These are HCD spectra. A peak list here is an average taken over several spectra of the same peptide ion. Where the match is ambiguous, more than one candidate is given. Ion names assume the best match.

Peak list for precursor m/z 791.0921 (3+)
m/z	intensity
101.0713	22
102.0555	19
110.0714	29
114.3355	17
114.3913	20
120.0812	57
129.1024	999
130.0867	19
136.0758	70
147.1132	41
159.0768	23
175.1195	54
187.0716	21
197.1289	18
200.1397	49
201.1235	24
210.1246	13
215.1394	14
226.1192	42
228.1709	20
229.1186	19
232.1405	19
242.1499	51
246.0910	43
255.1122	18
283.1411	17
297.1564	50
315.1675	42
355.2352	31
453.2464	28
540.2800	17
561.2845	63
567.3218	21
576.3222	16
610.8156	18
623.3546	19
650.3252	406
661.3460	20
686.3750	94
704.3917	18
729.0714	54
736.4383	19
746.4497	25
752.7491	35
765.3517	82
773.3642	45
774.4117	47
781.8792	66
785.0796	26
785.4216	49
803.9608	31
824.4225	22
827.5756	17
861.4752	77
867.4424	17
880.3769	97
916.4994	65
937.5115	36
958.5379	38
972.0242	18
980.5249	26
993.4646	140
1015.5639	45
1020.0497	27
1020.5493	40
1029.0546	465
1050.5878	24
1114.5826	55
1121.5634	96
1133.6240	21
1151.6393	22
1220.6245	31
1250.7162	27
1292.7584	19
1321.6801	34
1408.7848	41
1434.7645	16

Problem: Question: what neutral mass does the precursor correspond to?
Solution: 2370.254 Da, the result of (m/z minus 1.00728) times 3.

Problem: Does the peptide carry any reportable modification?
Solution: No reportable modification.

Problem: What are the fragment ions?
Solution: {"175.1195": "y1", "232.1405": "y2", "650.3252": "y6", "765.3517": "y7", "880.3769": "y8", "993.4646": "y9", "1121.5634": "y10", "561.2845": "y10²⁺", "1220.6245": "y11", "610.8156": "y11²⁺", "1321.6801": "y12", "661.3460": "y12²⁺", "1434.7645": "y13", "774.4117": "y14²⁺", "916.4994": "y18²⁺", "980.5249": "y19²⁺", "1029.0546": "y20²⁺", "686.3750": "y20³⁺", "729.0714": "y21³⁺", "752.7491": "y22³⁺", "187.0716": "b2", "315.1675": "b3", "540.2800": "b5", "824.4225": "b9", "937.5115": "b10", "1050.5878": "b11", "1151.6393": "b12", "576.3222": "b12²⁺", "1250.7162": "b13", "746.4497": "b15²⁺", "803.9608": "b16²⁺", "861.4752": "b17²⁺", "972.0242": "y19-NH3²⁺", "1020.0497": "y20-H2O²⁺", "1020.5493": "y20-NH3²⁺", "297.1564": "b3-H2O", "1133.6240": "b12-H2O", "567.3218": "b12-H2O²⁺", "159.0768": "a2", "785.0796": "prec-H2O³⁺", "785.4216": "prec-NH3³⁺", "197.1289": "internal LT-H2O", "200.1397": "internal AK", "201.1235": "internal TV", "215.1394": "internal LT", "226.1192": "internal PQ", "228.1709": "internal VK", "229.1186": "internal LD", "283.1411": "internal PQG", "453.2464": "internal PQGGI", "101.0713": "imm. Q", "136.0758": "imm. Y"}

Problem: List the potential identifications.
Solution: DAKPQGGIGLLTVKLDDPTGYGR - high